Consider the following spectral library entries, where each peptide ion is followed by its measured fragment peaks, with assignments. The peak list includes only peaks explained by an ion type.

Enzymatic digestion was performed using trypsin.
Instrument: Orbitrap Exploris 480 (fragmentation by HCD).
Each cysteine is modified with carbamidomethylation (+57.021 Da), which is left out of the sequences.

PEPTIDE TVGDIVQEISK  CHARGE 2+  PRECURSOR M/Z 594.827
129.102 -> 3 y1-18
147.113 -> 2 y1
173.129 -> 100 a2
183.114 -> 1 b2-18
201.123 -> 21 b2
216.135 -> 2 y2-18
228.135 -> 1 internal VQ
234.145 -> 6 y2
258.110 -> 3 internal QE
258.145 -> 3 b3
272.124 -> 2 internal VGD
286.141 -> 5 internal GDI
347.229 -> 4 y3
357.177 -> 3 internal VQE
371.192 -> 3 internal QEI
373.168 -> 2 b4
385.208 -> 4 internal VGDI
458.262 -> 2 y4-18
468.249 -> 2 b5-18
470.264 -> 2 internal IVQE
476.270 -> 5 y4
586.321 -> 2 precursor-17^2+
587.307 -> 3 y5-17
604.330 -> 8 y5
703.401 -> 10 y6
816.480 -> 5 y7
931.507 -> 2 y8
970.513 -> 1 y9-18
988.531 -> 42 y9
Certainty: 0.99